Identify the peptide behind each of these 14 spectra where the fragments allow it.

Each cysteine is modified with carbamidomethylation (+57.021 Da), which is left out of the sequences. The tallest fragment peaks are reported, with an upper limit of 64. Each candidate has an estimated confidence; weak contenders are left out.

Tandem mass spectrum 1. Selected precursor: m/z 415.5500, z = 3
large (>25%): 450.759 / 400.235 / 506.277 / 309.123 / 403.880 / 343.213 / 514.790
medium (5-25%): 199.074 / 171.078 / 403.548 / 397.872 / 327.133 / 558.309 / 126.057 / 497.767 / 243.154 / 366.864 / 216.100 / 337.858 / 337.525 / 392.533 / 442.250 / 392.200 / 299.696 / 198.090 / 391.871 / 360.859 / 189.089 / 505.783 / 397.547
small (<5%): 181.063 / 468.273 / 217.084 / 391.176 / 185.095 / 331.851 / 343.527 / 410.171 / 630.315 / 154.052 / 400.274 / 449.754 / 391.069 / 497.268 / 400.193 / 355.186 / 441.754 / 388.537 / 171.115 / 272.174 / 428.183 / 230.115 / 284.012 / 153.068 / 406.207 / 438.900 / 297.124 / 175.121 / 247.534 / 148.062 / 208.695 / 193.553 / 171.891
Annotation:
ion	m/z
internal LG	171.115
y1	175.121
a2	189.089
internal SQ-H2O	198.090
b2-H2O	199.074
internal SQ	216.100
b2	217.084
internal QT	230.115
y4++	243.154
y2	272.174
y5++	299.696
b3-H2O	327.133
y6++	343.213
y9+++	343.527
y7++	400.235
b4-H2O	428.183
y8-H2O++	441.754
y8-NH3++	442.250
y8++	450.759
y4-NH3	468.273
y9-H2O++	505.783
y9-NH3++	506.277
y9++	514.790
y10++	558.309
Likeliest peptide: ESQTNSLGRPR, 99%

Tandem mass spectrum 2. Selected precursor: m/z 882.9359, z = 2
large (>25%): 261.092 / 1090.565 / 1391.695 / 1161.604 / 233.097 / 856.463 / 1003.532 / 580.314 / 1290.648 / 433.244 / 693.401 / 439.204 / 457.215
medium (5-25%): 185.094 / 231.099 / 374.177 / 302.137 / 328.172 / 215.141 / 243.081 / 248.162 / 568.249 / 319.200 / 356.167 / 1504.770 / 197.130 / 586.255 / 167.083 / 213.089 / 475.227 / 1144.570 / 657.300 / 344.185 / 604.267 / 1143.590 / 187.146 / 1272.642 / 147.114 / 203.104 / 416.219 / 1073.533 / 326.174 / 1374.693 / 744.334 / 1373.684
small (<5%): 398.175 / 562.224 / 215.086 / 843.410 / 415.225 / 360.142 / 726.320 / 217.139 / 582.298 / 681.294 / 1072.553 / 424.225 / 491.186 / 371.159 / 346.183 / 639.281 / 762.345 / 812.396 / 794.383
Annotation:
ion	m/z
y1	147.114
internal IT-CO	187.146
internal IT-H2O	197.130
internal TE-CO	203.104
internal TE-H2O	213.089
internal IT	215.141
internal TE	231.099
a2	233.097
b2-H2O	243.081
y2	248.162
b2	261.092
internal TEA	302.137
y3	319.200
internal ITE-H2O	326.174
internal ITE	344.185
a3	346.183
b3-H2O	356.167
b3	374.177
internal SFY	398.175
internal ITEA	415.225
y4-NH3	416.219
internal FYL	424.225
y4	433.244
b4-H2O	457.215
b4	475.227
y5	580.314
b5-H2O	586.255
b5	604.267
b6-H2O	657.300
y6	693.401
b7-H2O	744.334
b7	762.345
y7	856.463
y8	1003.532
y9-H2O	1072.553
y9-NH3	1073.533
y9	1090.565
y10-H2O	1143.590
y10-NH3	1144.570
y10	1161.604
y11-H2O	1272.642
y11	1290.648
y12-H2O	1373.684
y12-H2O isotope	1374.693
y12	1391.695
y13	1504.770
Likeliest peptide: EMITEASFYLFNATK, 99%

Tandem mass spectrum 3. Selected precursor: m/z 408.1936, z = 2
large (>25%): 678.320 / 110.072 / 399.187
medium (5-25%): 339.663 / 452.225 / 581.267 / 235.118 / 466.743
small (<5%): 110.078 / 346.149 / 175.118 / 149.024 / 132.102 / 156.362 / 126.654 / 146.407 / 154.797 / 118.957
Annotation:
ion	m/z
imm. H	110.072
y1	175.118
b2	235.118
y5++	339.663
b3-H2O	346.149
p-H2O++	399.187
y3	452.225
y4	581.267
y5	678.320
Likeliest peptide: HPEYNR, 95%

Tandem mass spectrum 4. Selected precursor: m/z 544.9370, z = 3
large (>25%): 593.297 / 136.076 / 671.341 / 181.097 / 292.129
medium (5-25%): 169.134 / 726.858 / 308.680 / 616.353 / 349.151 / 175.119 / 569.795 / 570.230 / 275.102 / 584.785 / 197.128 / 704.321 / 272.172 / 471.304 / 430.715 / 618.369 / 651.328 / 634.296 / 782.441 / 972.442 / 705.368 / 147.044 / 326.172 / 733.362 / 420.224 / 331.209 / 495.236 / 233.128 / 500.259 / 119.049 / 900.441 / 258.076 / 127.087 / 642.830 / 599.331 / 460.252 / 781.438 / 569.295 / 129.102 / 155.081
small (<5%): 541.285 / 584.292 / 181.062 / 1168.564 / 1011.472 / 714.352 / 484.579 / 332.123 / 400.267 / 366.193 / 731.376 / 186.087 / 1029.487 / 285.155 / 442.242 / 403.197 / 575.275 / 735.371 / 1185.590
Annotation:
ion	m/z
imm. Y	136.076
internal VP-CO	169.134
y1	175.119
internal QG	186.087
internal VP	197.128
b2-NH3	275.102
internal QGV	285.155
b2	292.129
y5++	308.680
internal PVE	326.172
b3-NH3	332.123
b3	349.151
y6++	366.193
y7++	430.715
internal VGRE	442.242
y8++	495.236
y4-NH3	500.259
y10-H2O++	584.292
y10-NH3++	584.785
y10++	593.297
y5-NH3	599.331
y5	616.353
y11++	642.830
y12++	671.341
y6-NH3	714.352
y13-NH3++	726.858
y6	731.376
y13++	735.371
y8-NH3	972.442
y10-NH3	1168.564
y10	1185.590
Likeliest peptide: YQGVPVEEDVGRER, 99%

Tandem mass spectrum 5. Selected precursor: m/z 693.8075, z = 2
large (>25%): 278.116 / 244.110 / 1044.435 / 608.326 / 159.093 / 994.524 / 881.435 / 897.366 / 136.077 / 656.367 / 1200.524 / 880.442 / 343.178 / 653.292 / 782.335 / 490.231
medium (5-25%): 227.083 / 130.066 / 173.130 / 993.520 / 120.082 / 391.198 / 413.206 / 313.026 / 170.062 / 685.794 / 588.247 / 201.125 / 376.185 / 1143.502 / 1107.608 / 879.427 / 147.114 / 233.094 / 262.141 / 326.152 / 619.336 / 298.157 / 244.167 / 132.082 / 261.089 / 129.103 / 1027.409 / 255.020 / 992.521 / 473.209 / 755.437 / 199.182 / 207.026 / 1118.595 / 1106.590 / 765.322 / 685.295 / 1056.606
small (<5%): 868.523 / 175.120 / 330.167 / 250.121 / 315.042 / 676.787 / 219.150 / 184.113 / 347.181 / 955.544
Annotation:
ion	m/z
imm. F	120.082
y1-H2O	129.103
imm. Y	136.077
y1	147.114
imm. W	159.093
b2	244.110
internal YN-CO	250.121
y2	262.141
internal YN	278.116
b3	343.178
y3	376.185
y4	490.231
y5	653.292
p-NH3++	685.295
y6	782.335
y8-NH3	1027.409
y8	1044.435
y9	1143.502
y10	1200.524
Likeliest peptide: WGVFDEYNNDK, 99%

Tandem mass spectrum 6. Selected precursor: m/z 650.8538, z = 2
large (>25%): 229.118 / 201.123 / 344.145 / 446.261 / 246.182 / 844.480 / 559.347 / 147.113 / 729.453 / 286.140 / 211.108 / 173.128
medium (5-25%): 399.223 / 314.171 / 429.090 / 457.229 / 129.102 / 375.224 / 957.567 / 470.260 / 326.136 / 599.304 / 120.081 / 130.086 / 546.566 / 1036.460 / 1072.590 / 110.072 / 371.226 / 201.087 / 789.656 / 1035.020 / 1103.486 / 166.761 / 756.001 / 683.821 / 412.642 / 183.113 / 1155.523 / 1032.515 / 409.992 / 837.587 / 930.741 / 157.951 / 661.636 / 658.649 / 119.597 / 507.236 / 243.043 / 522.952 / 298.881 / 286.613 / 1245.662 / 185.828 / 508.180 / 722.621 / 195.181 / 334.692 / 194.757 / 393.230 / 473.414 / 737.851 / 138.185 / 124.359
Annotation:
ion	m/z
y1-H2O	129.102
y1-NH3	130.086
y1	147.113
internal AE	201.087
a2	201.123
b2-H2O	211.108
b2	229.118
y2	246.182
internal LDG	286.140
internal IAE	314.171
b3-H2O	326.136
b3	344.145
y3	375.224
internal LDGI	399.223
y4	446.261
b4	457.229
y5	559.347
y7	729.453
y8	844.480
y9	957.567
y10	1072.590
Likeliest peptide: DLN[+0.9840]LDGIIAEVK, 99%

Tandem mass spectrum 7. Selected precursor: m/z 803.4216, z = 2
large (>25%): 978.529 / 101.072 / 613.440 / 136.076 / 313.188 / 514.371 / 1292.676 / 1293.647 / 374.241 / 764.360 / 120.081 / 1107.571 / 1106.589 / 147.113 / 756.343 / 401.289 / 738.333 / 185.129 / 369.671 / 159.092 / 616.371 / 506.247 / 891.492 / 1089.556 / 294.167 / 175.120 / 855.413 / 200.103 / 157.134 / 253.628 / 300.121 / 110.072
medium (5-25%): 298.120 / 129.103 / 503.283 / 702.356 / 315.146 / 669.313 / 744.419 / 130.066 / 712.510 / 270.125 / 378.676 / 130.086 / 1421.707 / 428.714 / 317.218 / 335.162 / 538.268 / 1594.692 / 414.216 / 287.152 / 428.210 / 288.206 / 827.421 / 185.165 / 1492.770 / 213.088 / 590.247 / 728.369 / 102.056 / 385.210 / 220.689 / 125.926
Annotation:
ion	m/z
imm. Q	101.072
imm. E	102.056
imm. F	120.081
y1-H2O	129.103
y1-NH3	130.086
y1	147.113
a2	157.134
imm. W	159.092
b2	185.129
b3	313.188
y3	317.218
y4	374.241
y5	503.283
y6	616.371
y12-H2O++	702.356
y7	744.419
y8	891.492
y9	978.529
y10-H2O	1089.556
y10	1107.571
y11	1293.647
y12	1421.707
Likeliest peptide: IAQWQ[+0.9840]SFQLEGGLK, 90% or IAQWQSFQLEGGLK at M+1, 10%

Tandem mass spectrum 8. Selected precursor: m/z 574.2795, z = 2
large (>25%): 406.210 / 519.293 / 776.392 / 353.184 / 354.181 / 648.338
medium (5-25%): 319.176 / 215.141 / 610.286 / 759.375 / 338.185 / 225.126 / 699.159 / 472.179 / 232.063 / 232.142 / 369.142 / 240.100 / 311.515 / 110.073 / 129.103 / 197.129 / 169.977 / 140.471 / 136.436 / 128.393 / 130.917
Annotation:
ion	m/z
a2	215.141
b2-H2O	225.126
y2	232.142
y3	319.176
b3-H2O	353.184
y4	406.210
y5	519.293
b5-H2O	610.286
y6	648.338
y7-NH3	759.375
y7	776.392
Likeliest peptide: EIQQELSSGR at M+1, 85% or other, 15%

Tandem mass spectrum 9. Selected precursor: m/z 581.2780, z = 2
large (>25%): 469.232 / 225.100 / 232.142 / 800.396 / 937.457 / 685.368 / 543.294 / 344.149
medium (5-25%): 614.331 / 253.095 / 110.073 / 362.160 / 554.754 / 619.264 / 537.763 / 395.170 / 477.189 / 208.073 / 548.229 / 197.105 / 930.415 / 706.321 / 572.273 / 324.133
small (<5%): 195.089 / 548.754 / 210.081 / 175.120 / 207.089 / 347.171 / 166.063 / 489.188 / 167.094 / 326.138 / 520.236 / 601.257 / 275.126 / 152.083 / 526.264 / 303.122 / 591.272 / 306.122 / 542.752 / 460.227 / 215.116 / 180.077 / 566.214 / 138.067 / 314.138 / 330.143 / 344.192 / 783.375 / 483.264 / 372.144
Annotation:
ion	m/z
imm. H	110.073
y1	175.120
a2	197.105
b2-H2O	207.089
y2-NH3	215.116
b2	225.100
y2	232.142
internal HD	253.095
internal HH	275.126
internal HDA	324.133
y3-NH3	330.143
b3-H2O	344.149
y3	347.171
b3	362.160
internal HDAA	395.170
y9-H2O++	460.227
y9++	469.232
b4	477.189
y5-NH3	526.264
y10++	537.763
y5	543.294
b5	548.229
p-H2O++	572.273
a6	591.272
b6-H2O	601.257
y6	614.331
b6	619.264
y7	685.368
y8-NH3	783.375
y8	800.396
b9	930.415
y9	937.457
Likeliest peptide: SHHDAAPVDGR, 99%

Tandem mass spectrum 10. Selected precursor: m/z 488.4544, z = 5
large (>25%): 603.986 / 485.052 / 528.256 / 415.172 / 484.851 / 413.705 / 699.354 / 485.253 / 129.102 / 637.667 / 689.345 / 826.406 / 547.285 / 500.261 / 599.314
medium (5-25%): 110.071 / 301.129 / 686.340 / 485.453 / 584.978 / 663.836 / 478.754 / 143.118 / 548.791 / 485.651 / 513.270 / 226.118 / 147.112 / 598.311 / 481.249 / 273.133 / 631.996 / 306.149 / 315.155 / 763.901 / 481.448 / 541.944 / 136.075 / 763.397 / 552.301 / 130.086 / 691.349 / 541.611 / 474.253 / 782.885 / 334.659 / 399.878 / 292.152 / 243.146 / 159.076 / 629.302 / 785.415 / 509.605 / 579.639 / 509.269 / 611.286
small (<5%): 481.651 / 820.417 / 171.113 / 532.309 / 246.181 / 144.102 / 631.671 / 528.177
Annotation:
ion	m/z
imm. H	110.071
y1-H2O	129.102
y1-NH3	130.086
imm. Y	136.075
internal GL-CO	143.118
y1	147.112
internal TG	159.076
internal GL	171.113
internal NK	243.146
y2	246.181
a2	273.133
b2	301.129
b6-H2O++	306.149
b6++	315.155
b7-H2O++	334.659
y11+++	399.878
y7++	413.705
b4	415.172
p-H2O^5	484.851
p-NH3^5	485.052
p-NH3^5 isotope	485.253
p-NH3^5 2nd isotope	485.453
p-NH3^5 3rd isotope	485.651
a5	500.261
y14+++	509.269
y14+++ isotope	509.605
y9++	513.270
b5	528.256
y15+++	547.285
y10++	548.791
y16+++	584.978
y11++	599.314
y17+++	603.986
b6	629.302
y18+++	637.667
y12++	663.836
y6	689.345
y13++	699.354
y14++	763.397
y14++ isotope	763.901
y15++	820.417
y7	826.406
Likeliest peptide: HYGGLTGLNKAETAAKHGEEQVK, 99%

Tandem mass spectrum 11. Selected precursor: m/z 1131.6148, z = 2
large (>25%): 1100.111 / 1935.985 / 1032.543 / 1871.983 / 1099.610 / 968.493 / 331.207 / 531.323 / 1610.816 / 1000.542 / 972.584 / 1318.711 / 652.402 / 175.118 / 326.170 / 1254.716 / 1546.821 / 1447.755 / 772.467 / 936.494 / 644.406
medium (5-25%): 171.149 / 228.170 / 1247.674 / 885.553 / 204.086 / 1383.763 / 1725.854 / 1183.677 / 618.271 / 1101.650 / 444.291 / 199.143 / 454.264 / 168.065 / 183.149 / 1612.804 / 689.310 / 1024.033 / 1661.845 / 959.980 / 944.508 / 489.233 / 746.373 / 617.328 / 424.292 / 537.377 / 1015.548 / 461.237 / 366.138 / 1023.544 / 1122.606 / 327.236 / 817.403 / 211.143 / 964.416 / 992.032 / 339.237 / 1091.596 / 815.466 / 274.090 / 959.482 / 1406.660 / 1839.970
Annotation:
ion	m/z
a2	171.149
y1	175.118
internal PL-CO	183.149
b2	199.143
internal PL	211.143
internal VK	228.170
internal PLD	326.170
b3	327.236
y3	331.207
internal KPL	339.237
b4	424.292
y4	444.291
internal KPLD	454.264
internal PLDY	489.233
y5	531.323
b5	537.377
y6	644.406
b6	652.402
internal PLDYEA	689.310
y7	772.467
b7	815.466
y8	885.553
y17-CH4SO++	936.494
b8	944.508
y17-H2O++	959.482
y17-NH3++	959.980
y17++	968.493
y9	972.584
y18-CH4SO++	1000.542
b9	1015.548
y18-H2O++	1023.544
y18-NH3++	1024.033
y18++	1032.543
p-CH4SO++	1099.610
p-CH4SO++ isotope	1100.111
p-H2O++	1122.606
y11-CH4SO	1183.677
y11	1247.674
y12-CH4SO	1254.716
y12	1318.711
y13-CH4SO	1383.763
y13	1447.755
y14-CH4SO	1546.821
y14	1610.816
y15-CH4SO	1661.845
y15	1725.854
y17-CH4SO	1871.983
y17	1935.985
Likeliest peptide: VVKPLDYEAM[+15.9949]QSLQLSIGVR, 99%

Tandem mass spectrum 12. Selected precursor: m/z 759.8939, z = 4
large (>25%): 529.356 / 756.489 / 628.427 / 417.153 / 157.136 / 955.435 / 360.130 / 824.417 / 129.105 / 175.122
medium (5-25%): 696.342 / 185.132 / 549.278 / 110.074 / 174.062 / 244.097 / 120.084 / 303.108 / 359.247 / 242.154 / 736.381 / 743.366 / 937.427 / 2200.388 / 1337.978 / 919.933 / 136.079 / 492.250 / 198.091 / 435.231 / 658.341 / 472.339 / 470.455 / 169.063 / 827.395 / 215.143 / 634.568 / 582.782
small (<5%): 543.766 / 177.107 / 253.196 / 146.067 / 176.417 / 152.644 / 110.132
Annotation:
ion	m/z
imm. H	110.074
imm. F	120.084
imm. Y	136.079
a2	157.136
y1	175.122
b2	185.132
y3	359.247
Likeliest peptide: LAIEAGFRHIDSAHLYNNEEQVGLAIR, 60% or other, 40%

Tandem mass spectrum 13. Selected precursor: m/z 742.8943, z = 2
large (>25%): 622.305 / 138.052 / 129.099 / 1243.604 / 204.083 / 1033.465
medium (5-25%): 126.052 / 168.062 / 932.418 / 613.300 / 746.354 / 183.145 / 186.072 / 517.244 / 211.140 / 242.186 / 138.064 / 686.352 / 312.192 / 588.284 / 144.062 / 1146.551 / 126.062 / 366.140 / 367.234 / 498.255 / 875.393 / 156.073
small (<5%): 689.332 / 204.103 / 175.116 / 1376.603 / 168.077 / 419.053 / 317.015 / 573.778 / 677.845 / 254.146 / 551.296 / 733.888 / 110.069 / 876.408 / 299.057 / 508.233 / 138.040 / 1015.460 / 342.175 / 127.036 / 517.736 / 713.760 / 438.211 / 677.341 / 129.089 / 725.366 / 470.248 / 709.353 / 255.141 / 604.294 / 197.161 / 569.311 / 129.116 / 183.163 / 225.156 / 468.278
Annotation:
ion	m/z
b2	242.186
internal PLT	312.192
internal PLTGE	498.255
y13-H2O++	508.233
y7	517.244
y14++	573.778
y8	588.284
y15-H2O++	613.300
y15++	622.305
y16-H2O++	677.341
y16-NH3++	677.845
y16++	686.352
y9	689.332
p-H2O++	733.888
y10	746.354
y11	875.393
y12	932.418
y13-H2O	1015.460
y13	1033.465
y14	1146.551
y15	1243.604
Likeliest peptide: LKPLTGEGTAGGGGGGR, 99%

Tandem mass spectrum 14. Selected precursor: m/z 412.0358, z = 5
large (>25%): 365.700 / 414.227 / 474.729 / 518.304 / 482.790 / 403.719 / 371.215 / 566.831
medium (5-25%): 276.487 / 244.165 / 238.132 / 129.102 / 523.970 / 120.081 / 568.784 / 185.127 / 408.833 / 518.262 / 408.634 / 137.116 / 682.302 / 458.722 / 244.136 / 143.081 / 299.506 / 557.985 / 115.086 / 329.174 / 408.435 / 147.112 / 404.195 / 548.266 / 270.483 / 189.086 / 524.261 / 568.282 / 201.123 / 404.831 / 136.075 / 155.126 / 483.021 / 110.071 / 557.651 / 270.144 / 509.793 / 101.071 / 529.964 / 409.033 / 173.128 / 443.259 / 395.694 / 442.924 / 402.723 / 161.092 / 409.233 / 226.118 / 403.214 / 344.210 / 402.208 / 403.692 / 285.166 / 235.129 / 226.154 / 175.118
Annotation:
ion	m/z
imm. Q	101.071
y1-H2O	129.102
y1	147.112
internal TS-CO	161.092
internal TS	189.086
internal PQ	226.118
y2-H2O	226.154
b4-H2O++	235.129
b4++	244.136
y2	244.165
b7+++	276.487
b2	285.166
b6++	365.700
p-H2O^5	408.435
p-H2O^5 isotope	408.634
p-H2O^5 2nd isotope	408.833
p-H2O^5 3rd isotope	409.033
b7++	414.227
y13+++	442.924
y13+++ isotope	443.259
y9++	482.790
y10-NH3++	509.793
y10++	518.304
y15+++	523.970
b15+++	529.964
y16+++	557.651
y16+++ isotope	557.985
y11++	566.831
Likeliest peptide: RQTTSRPPPAGGRPKPQPK, 99%

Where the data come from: The specimen is from Homo sapiens. For digestion, trypsin was used. Acquired with HCD fragmentation.